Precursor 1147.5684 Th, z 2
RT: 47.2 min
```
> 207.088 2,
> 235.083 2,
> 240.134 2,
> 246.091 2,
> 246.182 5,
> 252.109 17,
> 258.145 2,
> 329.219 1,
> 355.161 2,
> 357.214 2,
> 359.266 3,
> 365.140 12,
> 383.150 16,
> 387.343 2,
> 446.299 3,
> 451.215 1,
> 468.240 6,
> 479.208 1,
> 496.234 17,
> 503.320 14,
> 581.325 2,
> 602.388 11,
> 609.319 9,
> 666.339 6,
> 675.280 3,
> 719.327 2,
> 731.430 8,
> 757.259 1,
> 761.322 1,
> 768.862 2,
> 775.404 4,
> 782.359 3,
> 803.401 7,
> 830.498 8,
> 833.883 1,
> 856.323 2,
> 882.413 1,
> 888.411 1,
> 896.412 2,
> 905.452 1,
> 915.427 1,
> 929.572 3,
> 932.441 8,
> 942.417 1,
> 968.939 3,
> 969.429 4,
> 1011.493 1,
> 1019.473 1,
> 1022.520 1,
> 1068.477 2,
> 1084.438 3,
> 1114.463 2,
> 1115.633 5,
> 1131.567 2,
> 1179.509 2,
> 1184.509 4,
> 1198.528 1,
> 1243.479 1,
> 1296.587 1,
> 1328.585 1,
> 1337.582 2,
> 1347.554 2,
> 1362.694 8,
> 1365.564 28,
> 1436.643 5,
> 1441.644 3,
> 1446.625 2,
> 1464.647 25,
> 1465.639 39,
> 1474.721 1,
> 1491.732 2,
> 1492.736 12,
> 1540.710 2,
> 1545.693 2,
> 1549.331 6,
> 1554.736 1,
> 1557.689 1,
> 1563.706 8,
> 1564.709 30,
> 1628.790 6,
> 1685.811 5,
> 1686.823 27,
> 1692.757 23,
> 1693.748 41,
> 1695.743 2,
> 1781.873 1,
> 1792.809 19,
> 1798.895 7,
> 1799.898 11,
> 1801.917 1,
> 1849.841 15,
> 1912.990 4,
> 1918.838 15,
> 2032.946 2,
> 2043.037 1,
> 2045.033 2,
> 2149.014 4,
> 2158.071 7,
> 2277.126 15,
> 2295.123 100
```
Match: HNMILGHESC(+57.02)GEVVEVGSLVK (0.99)
PTMs: carbamidomethylation on C10
Formula: C97H160N28O32S2
Mass error: +1.2 ppm
Cleavages seen: 17 of 20
Protein: NAD(P)-dependent alcohol dehydrogenase (adh, A0A0B7H1Q9)
Measured neutral mass: 2293.122 Da
Order not shown by the fragments: H1-N2, G11-E12, V20-K21
Assigned peaks:
* 246.182 = y2
* 359.266 = y3
* 446.299 = y4
* 503.320 = y5
* 602.388 = y6
* 731.430 = y7
* 830.498 = y8
* 929.572 = y9
* 1115.633 = y11
* 1362.694 = y13
* 1491.732 = y14
* 1628.790 = y15
* 1685.811 = y16
* 1798.895 = y17
* 2043.037 = y19
* 252.109 = b2
* 383.150 = b3
* 496.234 = b4
* 609.319 = b5
* 666.339 = b6
* 803.401 = b7
* 932.441 = b8
* 1019.473 = b9
* 1179.509 = b10
* 1365.564 = b12
* 1464.647 = b13
* 1563.706 = b14
* 782.359 = b14++
* 1692.757 = b15
* 896.412 = b16++
* 1474.721 = y14-NH3
* 1781.873 = y17-NH3
* 235.083 = b2-NH3
* 365.140 = b3-H2O
* 479.208 = b4-NH3
* 1347.554 = b12-H2O
* 1446.625 = b13-H2O
* 1545.693 = b14-H2O
* 1918.838 = b18-NH3
* 468.240 = a4
* 581.325 = a5
* 775.404 = a7
* 1337.582 = a12
* 1436.643 = a13
* 240.134 = internal-GSL-H2O
* 246.091 = internal-NM
* 258.145 = internal-GSL
* 357.214 = internal-VGSL
* 1465.639 = b13 isotope
* 1693.748 = b15 isotope
* 1799.898 = y17 isotope

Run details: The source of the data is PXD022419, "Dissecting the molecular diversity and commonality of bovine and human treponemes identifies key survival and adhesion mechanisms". Sample conditions: organism: Treponema phagedenis; material: cell pellet. Proteolytic enzyme: trypsin. The instrument was Q Exactive.